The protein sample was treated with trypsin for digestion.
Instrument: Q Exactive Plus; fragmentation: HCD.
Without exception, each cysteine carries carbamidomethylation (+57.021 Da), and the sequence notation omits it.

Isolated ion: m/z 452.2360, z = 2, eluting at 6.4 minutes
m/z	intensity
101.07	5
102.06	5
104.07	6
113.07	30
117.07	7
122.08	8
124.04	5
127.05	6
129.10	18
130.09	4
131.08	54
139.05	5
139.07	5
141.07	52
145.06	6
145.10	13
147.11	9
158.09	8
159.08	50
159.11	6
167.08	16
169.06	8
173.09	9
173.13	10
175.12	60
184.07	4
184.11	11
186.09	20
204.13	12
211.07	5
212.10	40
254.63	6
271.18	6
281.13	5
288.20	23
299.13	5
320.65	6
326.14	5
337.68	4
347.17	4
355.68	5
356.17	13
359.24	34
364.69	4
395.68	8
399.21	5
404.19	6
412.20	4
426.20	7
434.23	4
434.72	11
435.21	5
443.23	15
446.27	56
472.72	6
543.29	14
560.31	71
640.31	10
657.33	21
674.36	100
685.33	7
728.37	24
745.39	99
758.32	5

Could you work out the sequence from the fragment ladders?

The 2+ precursor ion, m/z 452.2360, has neutral mass 902.457 Da.

y ladder (C-terminus first), start = water + proton (19.018):
y1 175.12: +156.10 = R
y2 288.20: +113.08 = L/I
y3 359.24: +71.04 = A
y4 446.27: +87.03 = S
y5 560.31: +114.04 = N
y6 674.36: +114.05 = N
y7 745.39: +71.03 = A
MH+ - last y ion: 158.07 = a gap, perhaps A + S, or G + T

Together the steps give {158.07}ANNSALR, with each open stretch written as its mass. Read L as L or I.

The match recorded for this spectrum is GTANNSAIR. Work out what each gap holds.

Gap 158.07 -> GT (158.069)
Calculated mass 902.457 Da; observed 902.457 Da.

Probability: 0.99
Peak assignments:
  131.08 a2+
  141.07 b2-H2O+
  145.10 int. TA-CO
  158.09 y1-NH3+
  159.08 b2+
  173.09 int. TA
  175.12 y1+
  186.09 int. AN
  212.10 b3-H2O+
  271.18 y2-NH3+
  288.20 y2+
  326.14 b4-H2O+
  337.68 y6++
  359.24 y3+
  364.69 y7-NH3++
  443.23 precursor-H2O++
  446.27 y4+
  543.29 y5-NH3+
  560.31 y5+
  657.33 y6-NH3+
  674.36 y6+
  728.37 y7-NH3+
  745.39 y7+